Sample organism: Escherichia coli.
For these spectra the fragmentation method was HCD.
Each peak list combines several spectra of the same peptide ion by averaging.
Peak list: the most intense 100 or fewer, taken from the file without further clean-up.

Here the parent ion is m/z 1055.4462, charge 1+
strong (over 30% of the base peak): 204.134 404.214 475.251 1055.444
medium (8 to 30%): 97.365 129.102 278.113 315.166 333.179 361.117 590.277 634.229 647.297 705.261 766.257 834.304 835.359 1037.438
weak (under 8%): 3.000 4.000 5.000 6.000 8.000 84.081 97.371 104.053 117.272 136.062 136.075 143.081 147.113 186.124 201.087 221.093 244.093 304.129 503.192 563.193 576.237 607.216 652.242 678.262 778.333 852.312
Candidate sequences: {"GYGMGDAAEGK": "99%"}
Theoretical neutral mass: 1054.4390 Da | Explained intensity: 90% | Bond coverage: 9 of 10 | From protein: Pyruvate dehydrogenase E1 component (aceE, P0AFG8) | Residues: 394-404 | Taxon: Escherichia coli | Residues the ladder does not order: G1-Y2
Assigned peaks:
ion	m/z
imm(K-17)	84.081
imm(M)	104.053
y1-18	129.102
imm(Y)	136.075
internal AA	143.081
y1	147.113
y2-18	186.124
internal AE	201.087
y2	204.134
b2	221.093
internal GDA	244.093
b3	278.113
y3-18	315.166
y3	333.179
internal GMGD	361.117
y4	404.214
y5	475.251
b6-18	563.193
y6	590.277
b7-18	634.229
y7	647.297
b7	652.242
b8-18	705.261
y8	778.333
b9-18	834.304
y9	835.359
b9	852.312
prec-18	1037.438
prec	1055.444